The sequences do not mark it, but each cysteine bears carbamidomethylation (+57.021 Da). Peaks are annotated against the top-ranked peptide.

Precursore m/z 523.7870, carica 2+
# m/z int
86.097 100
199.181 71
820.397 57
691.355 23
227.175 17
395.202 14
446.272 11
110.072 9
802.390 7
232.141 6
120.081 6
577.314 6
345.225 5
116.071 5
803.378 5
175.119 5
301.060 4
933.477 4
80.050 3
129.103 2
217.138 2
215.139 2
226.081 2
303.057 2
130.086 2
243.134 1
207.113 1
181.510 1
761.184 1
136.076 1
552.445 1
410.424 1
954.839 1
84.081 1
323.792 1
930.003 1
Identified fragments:
175.119 → y_1 +R
232.141 → y_2 +G
345.225 → y_3 +L
446.272 → y_4 +T
577.314 → y_5 +M
691.355 → y_6 +N
820.397 → y_7 +E
933.477 → y_8 +I
227.175 → b_2 +LI
802.390 → y_7-H2O
803.378 → y_7-NH3
199.181 → a_2
215.139 → int TL
243.134 → int IE
86.097 → imm L/I
Candidates:
1. LIENMTLGR | 99%
Modifications: none
Theoretical neutral mass: 1045.5590 Da
Precursor error: +0.4 ppm
Intensity explained: 84%
Protein match: 4-hydroxybutyryl-CoA dehydratase (NVIE_017160, A0A060HL93)
Protein positions: 428-436
Precursor neutral mass: 1045.559 Da
Order not fixed by the main ion series: none

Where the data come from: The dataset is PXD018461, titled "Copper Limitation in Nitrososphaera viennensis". The sample analysed here came from Nitrososphaera viennensis EN76. Recorded for this sample: strain: EN76; material: cells; treatment: copper limitation (TETA chelator); time: 13 days; extract: TRIzol protein extract. enzyme=trypsin. Mass spectrometer: Q Exactive Plus. The software merged each recognised isotope cluster into one peak at charge 1.